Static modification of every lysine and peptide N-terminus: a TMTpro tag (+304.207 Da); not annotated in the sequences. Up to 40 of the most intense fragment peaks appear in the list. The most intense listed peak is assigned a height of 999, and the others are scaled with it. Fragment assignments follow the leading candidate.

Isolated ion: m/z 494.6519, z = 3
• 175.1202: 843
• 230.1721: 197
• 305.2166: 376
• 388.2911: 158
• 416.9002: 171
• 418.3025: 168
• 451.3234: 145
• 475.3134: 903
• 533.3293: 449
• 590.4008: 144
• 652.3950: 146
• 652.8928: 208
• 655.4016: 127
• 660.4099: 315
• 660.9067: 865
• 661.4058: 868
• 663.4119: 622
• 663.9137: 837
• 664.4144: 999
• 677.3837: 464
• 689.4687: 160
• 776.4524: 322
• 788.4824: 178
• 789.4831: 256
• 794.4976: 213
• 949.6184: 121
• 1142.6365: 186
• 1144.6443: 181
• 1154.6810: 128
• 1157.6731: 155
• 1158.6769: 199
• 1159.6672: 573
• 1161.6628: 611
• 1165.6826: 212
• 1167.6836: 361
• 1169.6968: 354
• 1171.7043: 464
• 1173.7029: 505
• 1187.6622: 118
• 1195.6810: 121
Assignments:
mz,ion
175.1202,y1
949.6184,y6
475.3134,y6^2
418.3025,b1
533.3293,b2
677.3837,b4
776.4524,b5
590.4008,y2-NH3
689.4687,y3-NH3
305.2166,whole tag
Proposed peptides:
#1 LDSGVVKR (confidence 98%)
Chemical formula: C53[13C]14H118N14[15N]4O18
Monoisotopic mass: 1480.9223 Da
Bonds covered: 5 of 7
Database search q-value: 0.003
Precursor neutral mass: 1480.934 Da
Stretches of unproven order: S3-G4, V6-K7

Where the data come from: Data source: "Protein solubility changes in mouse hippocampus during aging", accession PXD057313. Sample: Mus musculus. Enzyme: trypsin. Note that the data were acquired on Orbitrap Exploris 480 with HCD fragmentation.